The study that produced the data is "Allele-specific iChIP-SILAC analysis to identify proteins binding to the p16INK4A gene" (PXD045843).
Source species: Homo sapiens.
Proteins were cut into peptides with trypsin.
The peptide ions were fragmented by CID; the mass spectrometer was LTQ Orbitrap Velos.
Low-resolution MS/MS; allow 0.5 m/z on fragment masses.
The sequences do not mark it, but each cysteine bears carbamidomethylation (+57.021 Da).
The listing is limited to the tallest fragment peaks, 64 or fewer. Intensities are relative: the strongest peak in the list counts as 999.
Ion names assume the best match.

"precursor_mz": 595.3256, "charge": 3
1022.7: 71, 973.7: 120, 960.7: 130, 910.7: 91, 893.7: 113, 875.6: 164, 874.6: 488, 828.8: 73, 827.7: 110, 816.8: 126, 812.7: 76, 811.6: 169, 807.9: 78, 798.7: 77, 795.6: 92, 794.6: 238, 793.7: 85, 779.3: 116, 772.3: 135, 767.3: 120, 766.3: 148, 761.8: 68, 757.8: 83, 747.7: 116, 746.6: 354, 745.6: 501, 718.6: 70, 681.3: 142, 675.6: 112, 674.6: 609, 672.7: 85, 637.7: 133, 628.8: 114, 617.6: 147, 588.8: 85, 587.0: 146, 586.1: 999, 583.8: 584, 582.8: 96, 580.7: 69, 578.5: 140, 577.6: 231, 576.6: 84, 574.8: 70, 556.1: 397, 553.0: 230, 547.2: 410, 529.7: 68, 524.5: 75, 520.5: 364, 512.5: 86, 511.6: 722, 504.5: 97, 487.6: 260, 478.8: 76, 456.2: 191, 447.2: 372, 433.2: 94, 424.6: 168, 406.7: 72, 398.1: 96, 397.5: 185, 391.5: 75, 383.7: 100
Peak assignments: [(424.6, "y4"), (511.6, "y5 +S"), (674.6, "y6 +Y"), (745.6, "y7 +A"), (874.6, "y8 +E"), (973.7, "y9 +V"), (487.6, "y9++"), (772.3, "y14++"), (811.6, "b7"), (910.7, "b8 +V"), (456.2, "b8++"), (520.5, "b9++ +E"), (556.1, "b10++ +A"), (637.7, "b11++ +Y"), (681.3, "b12++ +S"), (766.3, "b14++ +GL"), (816.8, "b15++ +T"), (524.5, "b4-H2O"), (794.6, "b7-NH3"), (447.2, "b8-H2O++"), (1022.7, "b9-NH3"), (512.5, "y5 isotope"), (675.6, "y6 isotope"), (795.6, "b7-NH3 isotope"), (812.7, "b7 isotope"), (875.6, "y8 isotope")]
Possible sequences:
1. QLYHLGVVEAYSGLTK(+6.02) | 0.99
Modified residues: a heavy SILAC label on K16 | Formula: C76[13C]6H128N20O24 | Calculated monoisotopic mass: 1782.9612 Da | Precursor mass error: -3.5 ppm | Explained intensity: 50% | Bonds covered: 9 of 15 | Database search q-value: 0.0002 | Protein match: ATP-dependent RNA helicase A (DHX9, Q08211) | Position in protein: 249-264 | Organism: Homo sapiens